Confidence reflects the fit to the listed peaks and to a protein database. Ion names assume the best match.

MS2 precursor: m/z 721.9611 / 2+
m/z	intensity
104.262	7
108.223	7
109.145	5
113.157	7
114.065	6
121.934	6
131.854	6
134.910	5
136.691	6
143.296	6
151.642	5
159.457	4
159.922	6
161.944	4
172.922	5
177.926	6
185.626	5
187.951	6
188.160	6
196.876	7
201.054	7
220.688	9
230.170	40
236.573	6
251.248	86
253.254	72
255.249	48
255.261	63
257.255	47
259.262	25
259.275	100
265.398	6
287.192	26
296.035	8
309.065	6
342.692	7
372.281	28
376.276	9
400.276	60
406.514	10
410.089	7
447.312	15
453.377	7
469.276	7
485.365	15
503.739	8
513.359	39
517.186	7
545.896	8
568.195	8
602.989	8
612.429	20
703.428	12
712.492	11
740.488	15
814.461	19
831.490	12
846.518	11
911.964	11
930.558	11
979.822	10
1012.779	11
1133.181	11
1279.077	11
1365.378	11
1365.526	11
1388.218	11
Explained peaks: y1 +K[TMT6plex] = 376.276; y2 +A = 447.312; y5 +QGA = 703.428; y6 +Q = 831.490; y7 +V = 930.558; b1 +[TMT6plex]-G = 287.192; b2 +L = 400.276; b3 +I = 513.359; b4 +V = 612.429; b5 +Q = 740.488; y6-NH3 = 814.461; a2 = 372.281; a3 = 485.365; a5 = 712.492; int(IVQQ) = 469.276; whole tag = 230.170
Candidate sequences: {"[TMT6plex]-GLIVQQGAAK[TMT6plex]": "near certain"}
Modified residues: a TMT 6/10/11-plex tag on the N-terminus and a TMT 6/10/11-plex tag on K10
Explained intensity: 31%
Bonds covered: 7 of 9
From protein: Uncharacterized protein (MGAL_10B080761, A0A8B6DKH9)
Location: 52-61
Protein's organism: Mytilus galloprovincialis
Order not shown by the fragments: Q6-A8

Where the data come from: The sample was sourced from Mytilus galloprovincialis. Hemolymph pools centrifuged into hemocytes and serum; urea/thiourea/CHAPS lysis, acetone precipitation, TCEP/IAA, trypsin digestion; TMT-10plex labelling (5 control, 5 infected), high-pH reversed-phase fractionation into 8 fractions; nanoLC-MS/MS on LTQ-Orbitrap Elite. The sample: run type: fraction series; material: hemocytes; tmt mix: 5 control and 5 Vibrio splendidus infected pools; fraction: high pH fraction 7. The sample was digested using trypsin. MS used: LTQ Orbitrap Elite.